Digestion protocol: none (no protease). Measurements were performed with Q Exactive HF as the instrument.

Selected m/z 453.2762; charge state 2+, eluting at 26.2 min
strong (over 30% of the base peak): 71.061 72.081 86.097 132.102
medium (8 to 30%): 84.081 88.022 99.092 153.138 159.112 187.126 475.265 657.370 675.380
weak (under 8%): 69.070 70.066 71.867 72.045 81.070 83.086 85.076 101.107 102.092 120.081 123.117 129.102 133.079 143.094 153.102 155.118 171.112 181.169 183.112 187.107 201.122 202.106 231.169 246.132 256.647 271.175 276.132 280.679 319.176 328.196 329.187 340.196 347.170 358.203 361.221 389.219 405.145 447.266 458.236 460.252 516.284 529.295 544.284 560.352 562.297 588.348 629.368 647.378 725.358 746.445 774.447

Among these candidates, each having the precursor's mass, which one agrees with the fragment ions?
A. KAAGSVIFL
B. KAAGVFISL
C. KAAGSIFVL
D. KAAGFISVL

Result: D, KAAGFISVL. Counting the matched b and y ions gives 4 for A, 4 for B, 6 for C and 8 for D.

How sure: 99%
Assigned peaks: immonium V at 72.08; immonium L/I at 86.10; y1 at 132.10; immonium K-NH3 at 84.08; b5 at 475.27; b7-H2O at 657.37; internal SV-CO at 159.11; b7 at 675.38; b6 at 588.35; y2 at 231.17; immonium F at 120.08; internal SV at 187.11; internal AGF at 276.13; internal AAGF at 347.17; b7-H2O^2+ at 329.19; a6 at 560.35; internal AGFI at 389.22; b8 at 774.45; b2-NH3 at 183.11; a1 at 101.11; b3 at 271.18; a5 at 447.27; internal IS at 201.12; b5-NH3 at 458.24; b4 at 328.20